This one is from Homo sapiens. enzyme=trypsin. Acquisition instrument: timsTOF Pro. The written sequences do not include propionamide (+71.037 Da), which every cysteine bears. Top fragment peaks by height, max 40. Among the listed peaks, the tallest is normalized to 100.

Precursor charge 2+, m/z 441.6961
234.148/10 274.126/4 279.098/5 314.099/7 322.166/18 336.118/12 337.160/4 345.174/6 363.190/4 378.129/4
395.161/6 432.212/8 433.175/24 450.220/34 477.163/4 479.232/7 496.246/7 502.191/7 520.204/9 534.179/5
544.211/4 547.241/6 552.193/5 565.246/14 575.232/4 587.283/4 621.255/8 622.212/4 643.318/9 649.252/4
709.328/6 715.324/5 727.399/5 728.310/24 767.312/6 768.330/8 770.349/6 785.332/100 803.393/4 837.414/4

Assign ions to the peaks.
y2 at 234.148, y3 at 363.190, y4 at 450.220, y5 at 565.246, y6 at 728.310, y7 at 785.332, b4 at 433.175, b5 at 520.204, b6 at 649.252, y3-H2O at 345.174, y4-H2O at 432.212, y5-H2O at 547.241, y5-H2O 2+ at 274.126, y7-H2O at 767.312, b5-H2O at 502.191, a6 at 621.255, internal YD at 279.098, internal GYD at 336.118

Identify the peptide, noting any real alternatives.
PGYDSESK
Confidence: 0.99

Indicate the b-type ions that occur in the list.
b4, b5 and b6.

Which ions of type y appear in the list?
y2, y3, y4, y5, y6 and y7.

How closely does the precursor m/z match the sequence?
Taking 441.6956 as the calculated m/z, the error equals +1.1 ppm.

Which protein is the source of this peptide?
Large ribosomal subunit protein uL18 (RPL5, P46777), residues 181 to 188.